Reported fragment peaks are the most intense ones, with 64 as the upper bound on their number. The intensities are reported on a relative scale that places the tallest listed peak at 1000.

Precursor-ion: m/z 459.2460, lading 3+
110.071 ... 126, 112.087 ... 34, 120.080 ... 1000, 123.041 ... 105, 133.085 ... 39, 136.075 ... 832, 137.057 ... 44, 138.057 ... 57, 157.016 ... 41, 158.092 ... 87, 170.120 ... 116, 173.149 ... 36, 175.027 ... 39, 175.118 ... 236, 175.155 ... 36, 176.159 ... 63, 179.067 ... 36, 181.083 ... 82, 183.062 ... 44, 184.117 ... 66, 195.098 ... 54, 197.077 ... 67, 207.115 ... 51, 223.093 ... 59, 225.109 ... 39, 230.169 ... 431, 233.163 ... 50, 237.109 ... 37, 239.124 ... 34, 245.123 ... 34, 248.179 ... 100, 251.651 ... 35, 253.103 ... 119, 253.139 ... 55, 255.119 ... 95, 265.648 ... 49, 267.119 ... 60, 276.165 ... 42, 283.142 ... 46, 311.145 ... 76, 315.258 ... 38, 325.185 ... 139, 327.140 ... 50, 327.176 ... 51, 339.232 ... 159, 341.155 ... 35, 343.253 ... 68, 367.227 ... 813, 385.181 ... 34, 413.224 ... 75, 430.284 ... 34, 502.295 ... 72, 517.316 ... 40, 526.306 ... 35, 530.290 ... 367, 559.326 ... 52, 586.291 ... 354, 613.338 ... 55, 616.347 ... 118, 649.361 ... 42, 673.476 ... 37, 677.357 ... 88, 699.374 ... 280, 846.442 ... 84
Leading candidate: [+229.1629]-HYFIEVNS[-18.0106]R
Match probability: 65%
Other candidates: [+229.1629]-HYFIE[-18.0106]VNSR 5%
Localization is not certain.
Neutral mass: 1374.716 Da
Matched peaks, taking the likeliest candidate: immonium H (110.071) | immonium R-NH3 (112.087) | immonium F (120.080) | immonium Y (136.075) | y1-NH3 (158.092) | y1 (175.118) | b1(2+) (184.117) | cleaved tag (230.169) | b2(2+) (265.648) | a1 (339.232) | y3-NH3 (341.155) | b1 (367.227) | a2 (502.295) | b2 (530.290) | y5 (586.291) | a3 (649.361) | b3 (677.357) | y6 (699.374) | y7 (846.442)

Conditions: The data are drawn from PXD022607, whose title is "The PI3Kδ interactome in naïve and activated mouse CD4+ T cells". Sample organism: Mus musculus. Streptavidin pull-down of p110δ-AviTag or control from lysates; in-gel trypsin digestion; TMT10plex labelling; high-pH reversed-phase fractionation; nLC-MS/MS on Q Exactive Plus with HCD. Digestion was done with trypsin. Instrument and fragmentation method: Q Exactive Plus, HCD.